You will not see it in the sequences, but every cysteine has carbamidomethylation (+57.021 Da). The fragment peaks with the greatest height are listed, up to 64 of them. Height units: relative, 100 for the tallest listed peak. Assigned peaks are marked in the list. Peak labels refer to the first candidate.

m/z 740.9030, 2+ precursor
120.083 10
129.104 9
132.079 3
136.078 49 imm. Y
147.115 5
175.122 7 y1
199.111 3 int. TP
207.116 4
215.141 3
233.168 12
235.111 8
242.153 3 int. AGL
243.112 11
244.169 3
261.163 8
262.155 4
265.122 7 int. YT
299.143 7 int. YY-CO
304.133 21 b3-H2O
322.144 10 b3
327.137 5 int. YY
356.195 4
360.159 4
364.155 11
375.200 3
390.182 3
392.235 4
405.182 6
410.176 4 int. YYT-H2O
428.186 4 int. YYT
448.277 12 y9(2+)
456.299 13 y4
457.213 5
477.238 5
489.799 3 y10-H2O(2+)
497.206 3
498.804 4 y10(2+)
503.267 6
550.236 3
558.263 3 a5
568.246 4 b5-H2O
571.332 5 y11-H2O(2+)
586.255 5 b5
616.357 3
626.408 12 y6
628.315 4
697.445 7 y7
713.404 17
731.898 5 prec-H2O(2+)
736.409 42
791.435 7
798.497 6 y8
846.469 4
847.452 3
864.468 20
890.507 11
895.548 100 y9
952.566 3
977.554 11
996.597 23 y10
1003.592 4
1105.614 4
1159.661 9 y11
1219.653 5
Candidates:
* ASYYTPTAGLPALR (99%)
Chemical formula: C68H105N17O20
Calculated mass: 1479.7722 Da
Share of listed intensity explained: 54%
Bond coverage: 8 of 13
Taxon: Carnobacterium divergens

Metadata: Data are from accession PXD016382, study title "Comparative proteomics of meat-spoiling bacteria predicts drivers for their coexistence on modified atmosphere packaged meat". Enzyme: trypsin. Measured on Q Exactive HF-X (HCD).